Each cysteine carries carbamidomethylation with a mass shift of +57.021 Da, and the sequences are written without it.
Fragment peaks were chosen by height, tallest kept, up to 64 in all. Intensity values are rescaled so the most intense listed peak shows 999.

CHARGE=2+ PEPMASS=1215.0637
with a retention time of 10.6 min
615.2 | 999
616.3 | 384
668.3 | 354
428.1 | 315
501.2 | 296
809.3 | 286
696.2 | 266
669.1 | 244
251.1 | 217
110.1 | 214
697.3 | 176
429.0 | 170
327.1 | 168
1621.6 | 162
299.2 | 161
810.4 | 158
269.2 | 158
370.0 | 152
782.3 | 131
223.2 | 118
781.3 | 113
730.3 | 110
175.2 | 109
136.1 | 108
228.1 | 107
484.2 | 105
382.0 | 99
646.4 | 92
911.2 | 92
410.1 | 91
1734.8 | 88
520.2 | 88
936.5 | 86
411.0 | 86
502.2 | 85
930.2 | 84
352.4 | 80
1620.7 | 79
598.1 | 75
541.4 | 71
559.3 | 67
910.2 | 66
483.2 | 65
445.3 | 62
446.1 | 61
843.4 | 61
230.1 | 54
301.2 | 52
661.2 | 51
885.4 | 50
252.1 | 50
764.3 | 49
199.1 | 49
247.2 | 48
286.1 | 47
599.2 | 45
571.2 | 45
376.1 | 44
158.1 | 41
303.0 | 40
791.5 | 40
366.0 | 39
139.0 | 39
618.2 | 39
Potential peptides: {"YYTMHLTTLCNTSLDNPTQR": "99%"}
Mods: only the fixed ones
Formula: C103H161N29O35S2
Theoretical neutral mass: 2428.1151 Da
Error: -0.9 ppm
Bonds covered: 12 of 19
What each peak is: 175.2 [y1+], 303.0 [y2+], 501.2 [y4+], 615.2 [y5+], 730.3 [y6+], 843.4 [y7+], 930.2 [y8+], 1620.7 [y14+], 327.1 [b2+], 428.1 [b3+], 559.3 [b4+], 696.2 [b5+], 809.3 [b6+], 158.1 [y1-NH3+], 286.1 [y2-NH3+], 483.2 [y4-H2O+], 484.2 [y4-NH3+], 598.1 [y5-NH3+], 410.1 [b3-H2O+], 791.5 [b6-H2O+], 299.2 [a2+], 668.3 [a5+], 781.3 [a6+], 110.1 [imm. H], 502.2 [y4+ isotope], 616.3 [y5+ isotope], 810.4 [b6+ isotope]

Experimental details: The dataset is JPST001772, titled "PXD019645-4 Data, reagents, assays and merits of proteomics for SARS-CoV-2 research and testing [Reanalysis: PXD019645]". Protease for the digest: trypsin. Instrument for these spectra: Orbitrap Fusion Lumos. The fragment scans are low resolution (about ±0.5 m/z).